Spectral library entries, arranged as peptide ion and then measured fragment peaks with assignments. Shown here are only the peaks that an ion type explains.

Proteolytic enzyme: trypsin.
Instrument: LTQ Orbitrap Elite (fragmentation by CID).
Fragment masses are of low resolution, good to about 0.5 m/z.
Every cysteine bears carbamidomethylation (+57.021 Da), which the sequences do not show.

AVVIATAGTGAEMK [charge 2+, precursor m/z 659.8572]
270.27 = 158 b3 / 278.20 = 106 y2 / 355.26 = 92 a4 / 383.30 = 126 b4 / 389.22 = 108 y3-H2O
407.18 = 100 y3 / 478.30 = 106 y4 / 516.27 = 81 y11-H2O²⁺ / 525.35 = 50 y11²⁺ / 535.29 = 369 y5
537.41 = 90 b6-H2O / 555.33 = 135 b6 / 565.81 = 360 y12-H2O²⁺ / 574.84 = 119 y12²⁺ / 608.36 = 434 b7-H2O
626.42 = 270 b7 / 627.52 = 49 b7 M+1 / 636.30 = 68 y6 / 675.30 = 77 y7-H2O / 683.42 = 76 b8
693.32 = 999 y7 / 694.38 = 43 y7 M+1 / 746.34 = 118 y8-H2O / 764.34 = 364 y8 / 784.47 = 79 b9
823.45 = 57 b10-H2O / 841.49 = 57 b10 / 847.46 = 135 y9-H2O / 865.47 = 505 y9 / 894.63 = 64 b11-H2O
912.61 = 102 b11 / 918.56 = 269 y10-H2O / 936.47 = 409 y10 / 1041.60 = 87 b12 / 1049.59 = 220 y11
Confidence: confident, 99%

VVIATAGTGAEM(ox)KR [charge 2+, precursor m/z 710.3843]
312.28 = 125 b3 / 383.29 = 83 b4 / 450.24 = 107 y3 / 456.34 = 55 a5 / 466.30 = 148 b5-H2O
484.39 = 55 b5 / 519.27 = 166 y10²⁺ / 537.42 = 121 b6-H2O / 554.94 = 394 y11²⁺ / 579.42 = 332 y4
602.46 = 331 y12-H2O²⁺ / 611.47 = 837 y12²⁺ / 650.35 = 110 y5 / 808.43 = 264 y7 / 809.41 = 68 y7 M+1
847.45 = 96 y8-H2O / 865.47 = 999 y8 / 866.47 = 275 y8 M+1 / 936.52 = 589 y9 / 937.51 = 157 y9 M+1
1019.59 = 50 y10-H2O / 1037.56 = 450 y10 / 1038.57 = 136 y10 M+1 / 1090.57 = 75 y11-H2O / 1108.59 = 266 y11
1109.56 = 98 y11 M+1 / 1221.71 = 105 y12
Confidence: confident, 99%